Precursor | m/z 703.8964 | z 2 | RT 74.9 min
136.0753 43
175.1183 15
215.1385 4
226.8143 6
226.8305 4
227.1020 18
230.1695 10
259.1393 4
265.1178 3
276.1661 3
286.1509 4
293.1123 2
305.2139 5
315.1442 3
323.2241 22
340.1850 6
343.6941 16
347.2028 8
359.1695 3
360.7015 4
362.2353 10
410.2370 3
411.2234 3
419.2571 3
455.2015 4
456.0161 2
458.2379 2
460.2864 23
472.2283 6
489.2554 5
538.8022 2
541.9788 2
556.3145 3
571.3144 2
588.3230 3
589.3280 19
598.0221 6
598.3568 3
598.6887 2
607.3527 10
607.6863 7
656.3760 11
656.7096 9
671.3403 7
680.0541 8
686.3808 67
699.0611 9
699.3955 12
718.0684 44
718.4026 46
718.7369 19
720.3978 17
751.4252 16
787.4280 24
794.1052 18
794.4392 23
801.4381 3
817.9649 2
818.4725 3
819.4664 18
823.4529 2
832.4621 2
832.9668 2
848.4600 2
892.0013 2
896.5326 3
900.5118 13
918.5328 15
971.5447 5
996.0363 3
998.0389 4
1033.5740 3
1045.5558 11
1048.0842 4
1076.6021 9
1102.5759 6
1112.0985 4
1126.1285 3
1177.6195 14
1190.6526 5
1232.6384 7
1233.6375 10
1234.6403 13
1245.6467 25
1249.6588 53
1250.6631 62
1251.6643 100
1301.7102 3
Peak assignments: 175.1183 y1; 489.2554 y3; 588.3230 y4; 801.4381 y6; 1045.5558 y8; 362.2353 b1; 720.3978 b4; 819.4664 b5; 918.5328 b6; 286.1509 y2-NH3; 472.2283 y3-NH3; 305.2139 cleaved tag
Candidate: [+304.2071]-GPFNVVWQR
Certainty: 90%
Modified residues: a TMTpro tag on the N-terminus; Elemental formula: C60[13C]7H100N16[15N]2O15; Calculated mass: 1405.7791 Da; Precursor error: -0.6 ppm; Bonds covered: 6 of 8; Measured neutral mass: 1405.778 Da

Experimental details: Proteins were digested with trypsin. The measurements were made on Orbitrap Fusion Lumos.